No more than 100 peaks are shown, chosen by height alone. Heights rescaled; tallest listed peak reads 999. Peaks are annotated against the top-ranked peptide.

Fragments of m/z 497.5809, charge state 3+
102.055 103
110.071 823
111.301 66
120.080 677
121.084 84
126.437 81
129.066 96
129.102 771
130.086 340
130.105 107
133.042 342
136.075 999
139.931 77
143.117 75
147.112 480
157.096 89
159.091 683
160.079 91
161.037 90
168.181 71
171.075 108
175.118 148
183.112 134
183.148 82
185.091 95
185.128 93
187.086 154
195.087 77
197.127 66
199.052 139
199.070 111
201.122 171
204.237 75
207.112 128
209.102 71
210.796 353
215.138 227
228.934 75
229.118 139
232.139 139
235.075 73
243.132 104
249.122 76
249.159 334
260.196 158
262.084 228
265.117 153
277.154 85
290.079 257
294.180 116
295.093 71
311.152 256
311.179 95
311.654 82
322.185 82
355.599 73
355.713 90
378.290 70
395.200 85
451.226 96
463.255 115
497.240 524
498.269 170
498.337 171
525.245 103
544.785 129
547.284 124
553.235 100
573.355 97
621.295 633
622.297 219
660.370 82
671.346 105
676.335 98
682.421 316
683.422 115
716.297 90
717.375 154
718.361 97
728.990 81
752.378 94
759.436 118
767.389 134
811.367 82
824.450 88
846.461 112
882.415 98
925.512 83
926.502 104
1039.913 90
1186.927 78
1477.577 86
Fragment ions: imm E = 102.055; imm H = 110.071; y1-H2O = 129.102; y1-NH3 = 130.086; y1-H2O isotope = 130.105; a1 = 133.042; imm Y = 136.075; y1 = 147.112; y2 = 260.196; a2 = 262.084; b2 = 290.079; y6^2+ = 355.713; int(HAEL) = 451.226; y8^2+ = 463.255; y9^2+ = 544.785; y5 = 573.355; y7 = 824.450; y8 = 925.512
ID: C[Carbamidomethyl]ELYTNHAELLK (0.99)
Elemental formula: C65H103N17O21S; Calculated mass: 1489.7235 Da; Precursor error: -1.8 ppm; Share of listed intensity explained: 33%; Bond coverage: 8 of 11; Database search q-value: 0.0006; Protein: Uncharacterized protein LOC116295757 isoform X1 (LOC116295757, A0A6P8I410); Precursor neutral mass: 1489.721 Da
Probable co-eluting peptide: HGSIIYHPSILPR, 3+, precursor 497.28. Ions: y1 = 175.118; b2 = 195.087; b4 = 395.200; y4 = 498.337; b6 = 671.346; y6 = 682.421

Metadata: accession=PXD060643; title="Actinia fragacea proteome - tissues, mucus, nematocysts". The sample material stems from Actinia fragacea. Experimental condition: extract: SDT buffer protein extract, trypsin digest. The peptides result from digestion with trypsin. The spectra were recorded on Q Exactive HF.